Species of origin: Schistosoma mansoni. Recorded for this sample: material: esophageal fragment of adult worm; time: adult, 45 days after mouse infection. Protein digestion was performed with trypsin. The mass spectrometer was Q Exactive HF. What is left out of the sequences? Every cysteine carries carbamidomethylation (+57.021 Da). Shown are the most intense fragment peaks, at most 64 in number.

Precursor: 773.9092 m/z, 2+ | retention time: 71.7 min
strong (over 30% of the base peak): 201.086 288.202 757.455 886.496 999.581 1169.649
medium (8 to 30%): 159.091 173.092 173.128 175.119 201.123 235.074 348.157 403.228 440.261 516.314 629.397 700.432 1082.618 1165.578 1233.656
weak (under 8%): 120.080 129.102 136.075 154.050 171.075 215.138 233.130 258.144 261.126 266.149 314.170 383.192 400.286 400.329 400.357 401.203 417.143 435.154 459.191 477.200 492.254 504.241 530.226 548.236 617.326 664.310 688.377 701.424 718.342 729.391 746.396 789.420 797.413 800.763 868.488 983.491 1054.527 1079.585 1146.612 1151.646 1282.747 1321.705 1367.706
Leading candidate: AEISM(ox)LEGAILDIR
Certainty: 99%
Chemical formula: C66H115N17O23S; Precursor error: -2.2 ppm; Share of listed intensity explained: 84%; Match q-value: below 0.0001; Observed mass: 1545.804 Da
Peak assignments: 173.092: a2, 173.128: int(IS-CO), 175.119: y1, 201.086: b2, 201.123: int(IS), 233.130: int(M(ox)L-CO), 235.074: int(SM(ox)), 261.126: int(M(ox)L), 288.202: y2, 314.170: b3, 348.157: int(ISM(ox)), 383.192: b4-H2O, 401.203: b4, 403.228: y3, 477.200: int(EISM(ox)), 516.314: y4, 530.226: b5-H2O, 548.236: b5, 617.326: y11 2+, 629.397: y5, 700.432: y6, 729.391: y13-H2O 2+, 757.455: y7, 868.488: y8-H2O, 886.496: y8, 999.581: y9, 1082.618: y10-CH4SO, 1146.612: y10, 1169.649: y11-CH4SO, 1233.656: y11